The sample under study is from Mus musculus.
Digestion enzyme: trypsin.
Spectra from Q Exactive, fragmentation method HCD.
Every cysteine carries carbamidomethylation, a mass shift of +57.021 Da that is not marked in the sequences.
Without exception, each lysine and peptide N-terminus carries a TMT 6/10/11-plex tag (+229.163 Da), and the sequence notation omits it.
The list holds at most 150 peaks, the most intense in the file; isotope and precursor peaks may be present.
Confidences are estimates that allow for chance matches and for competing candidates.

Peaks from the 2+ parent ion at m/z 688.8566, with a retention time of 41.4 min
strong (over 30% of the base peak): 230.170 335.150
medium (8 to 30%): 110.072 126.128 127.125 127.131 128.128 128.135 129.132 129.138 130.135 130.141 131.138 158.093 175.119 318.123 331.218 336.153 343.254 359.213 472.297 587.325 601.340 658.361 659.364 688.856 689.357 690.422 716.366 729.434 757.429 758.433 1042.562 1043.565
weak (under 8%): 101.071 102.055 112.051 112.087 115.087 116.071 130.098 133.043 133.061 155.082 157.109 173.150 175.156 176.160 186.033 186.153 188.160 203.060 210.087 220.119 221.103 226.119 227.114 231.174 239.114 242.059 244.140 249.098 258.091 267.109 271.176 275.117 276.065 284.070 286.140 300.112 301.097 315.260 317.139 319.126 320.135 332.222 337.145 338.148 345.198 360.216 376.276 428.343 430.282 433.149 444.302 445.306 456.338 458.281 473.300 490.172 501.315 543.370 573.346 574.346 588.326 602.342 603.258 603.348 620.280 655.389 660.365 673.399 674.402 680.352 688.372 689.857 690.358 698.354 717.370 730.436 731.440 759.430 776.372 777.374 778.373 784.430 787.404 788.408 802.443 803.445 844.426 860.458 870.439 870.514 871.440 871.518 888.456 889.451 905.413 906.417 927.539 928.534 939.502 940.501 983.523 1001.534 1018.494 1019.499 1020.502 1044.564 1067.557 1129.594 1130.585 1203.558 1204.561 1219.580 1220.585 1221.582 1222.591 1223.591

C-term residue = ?
Residue: arginine (R).

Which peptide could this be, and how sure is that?
ELEGVLGDCR
Confidence in the match: high
Also possible: none close

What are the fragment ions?
175.119 = y1, 335.150 = y2, 620.280 = y5, 776.372 = y7, 905.413 = y8, 1018.494 = y9, 359.213 = b1, 472.297 = b2, 601.340 = b3, 658.361 = b4, 757.429 = b5, 870.514 = b6, 927.539 = b7, 1042.562 = b8, 157.109 = y1-18, 158.093 = y1-17, 317.139 = y2-18, 318.123 = y2-17, 433.149 = y3-17, 490.172 = y4-17, 603.258 = y5-17, 331.218 = a1, 444.302 = a2, 573.346 = a3, 729.434 = a5, 688.856 = precursor^2, 276.065 = int. DC, 286.140 = int. EGV, 102.055 = E immonium, 112.087 = R-17 immonium, 133.043 = C(cam) immonium, 230.170 = cleaved tag, 126.128 = reporter ion, 127.125 = reporter ion, 127.131 = reporter ion, 128.128 = reporter ion, 128.135 = reporter ion, 129.132 = reporter ion, 129.138 = reporter ion, 130.135 = reporter ion, 130.141 = reporter ion, 131.138 = reporter ion, 231.174 = cleaved tag 13C, 319.126 = y2-17 13C, 332.222 = a1 13C, 336.153 = y2 13C, 360.216 = b1 13C, 445.306 = a2 13C, 473.300 = b2 13C, 574.346 = a3 13C, 602.342 = b3 13C, 603.348 = b3 13C2, 659.364 = b4 13C, 660.365 = b4 13C2, 689.357 = precursor^2 13C, 689.857 = precursor^2 13C2, 690.358 = precursor^2 13C3, 730.436 = a5 13C, 731.440 = a5 13C2, 758.433 = b5 13C, 759.430 = b5 13C2, 777.374 = y7 13C, 778.373 = y7 13C2, 906.417 = y8 13C, 1043.565 = b8 13C, 1044.564 = b8 13C2

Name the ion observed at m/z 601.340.
m/z: 601.340 | Ion: b3 | Description: the first 3 residues (ELE), charge 1+

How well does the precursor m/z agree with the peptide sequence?
The mass error is +1.3 ppm, as the calculated m/z is 688.8557.

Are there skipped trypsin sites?
None were missed.

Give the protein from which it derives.
Arsenite methyltransferase (As3mt, Q91WU5), residues 243 to 252.